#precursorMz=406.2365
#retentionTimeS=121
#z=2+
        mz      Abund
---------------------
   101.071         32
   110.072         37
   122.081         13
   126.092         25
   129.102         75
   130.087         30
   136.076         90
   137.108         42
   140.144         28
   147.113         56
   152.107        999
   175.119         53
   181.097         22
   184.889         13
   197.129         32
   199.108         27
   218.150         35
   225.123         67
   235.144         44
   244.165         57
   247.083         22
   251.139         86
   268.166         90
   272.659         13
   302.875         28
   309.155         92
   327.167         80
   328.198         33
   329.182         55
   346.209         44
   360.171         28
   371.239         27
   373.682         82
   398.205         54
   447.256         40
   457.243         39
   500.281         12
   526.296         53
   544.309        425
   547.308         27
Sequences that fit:
- AK[Crotonyl]PTQAK	near certain, 99%
Mods: crotonylation on K2
Molecular formula: C36H62N10O11
Calculated mass: 810.4600 Da
Error: -1.9 ppm
Matched intensity: 44%
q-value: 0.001
Taxon: Escherichia coli
Interpreted peaks: 147.113 = y1; 218.150 = y2; 346.209 = y3; 447.256 = y4; 544.309 = y5; 272.659 = y5^2; 268.166 = b2; 129.102 = y1-H2O; 130.087 = y1-NH3; 328.198 = y3-H2O; 329.182 = y3-NH3; 526.296 = y5-H2O; 251.139 = b2-NH3; 225.123 = b4-NH3^2; 309.155 = int(PTQ-H2O); 327.167 = int(PTQ); 398.205 = int(PTQA); 101.071 = Imm-Q

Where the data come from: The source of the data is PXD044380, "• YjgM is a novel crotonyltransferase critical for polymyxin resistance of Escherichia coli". Taxonomy: Escherichia coli. Conditions of this sample: material: whole-cell protein; genotype: wild type; extract: crotonyl-lysine peptide enrichment. Peptides were produced with trypsin as the protease. MS instrument: Q Exactive | fragmentation: HCD.